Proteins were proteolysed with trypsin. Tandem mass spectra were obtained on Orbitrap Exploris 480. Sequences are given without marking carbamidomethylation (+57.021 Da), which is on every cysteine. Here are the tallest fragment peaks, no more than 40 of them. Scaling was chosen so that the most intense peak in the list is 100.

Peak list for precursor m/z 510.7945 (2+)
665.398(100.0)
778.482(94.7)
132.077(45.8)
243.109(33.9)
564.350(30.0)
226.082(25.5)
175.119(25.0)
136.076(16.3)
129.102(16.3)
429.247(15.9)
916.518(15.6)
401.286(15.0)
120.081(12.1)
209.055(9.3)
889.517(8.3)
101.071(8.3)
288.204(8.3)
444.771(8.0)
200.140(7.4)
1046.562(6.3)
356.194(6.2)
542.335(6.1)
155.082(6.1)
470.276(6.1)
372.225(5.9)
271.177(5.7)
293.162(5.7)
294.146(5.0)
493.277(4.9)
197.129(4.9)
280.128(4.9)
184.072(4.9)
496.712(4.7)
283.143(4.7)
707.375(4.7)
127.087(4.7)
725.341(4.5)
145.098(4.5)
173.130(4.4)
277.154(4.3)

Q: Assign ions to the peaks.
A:
| m/z | ion |
|---|---|
| 175.119 | y1 |
| 288.204 | y2 |
| 401.286 | y3 |
| 564.350 | y4 |
| 665.398 | y5 |
| 778.482 | y6 |
| 243.109 | b2 |
| 356.194 | b3 |
| 271.177 | y2-NH3 |
| 889.517 | y7-NH3 |
| 444.771 | y7-H2O++ |
| 226.082 | b2-NH3 |
| 277.154 | internal YL |
| 101.071 | imm Q |
| 136.076 | imm Y |

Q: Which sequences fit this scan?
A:
- NQLTYLLR | 99%

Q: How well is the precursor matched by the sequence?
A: m/z (calc) = 510.7955; error = -1.9 ppm.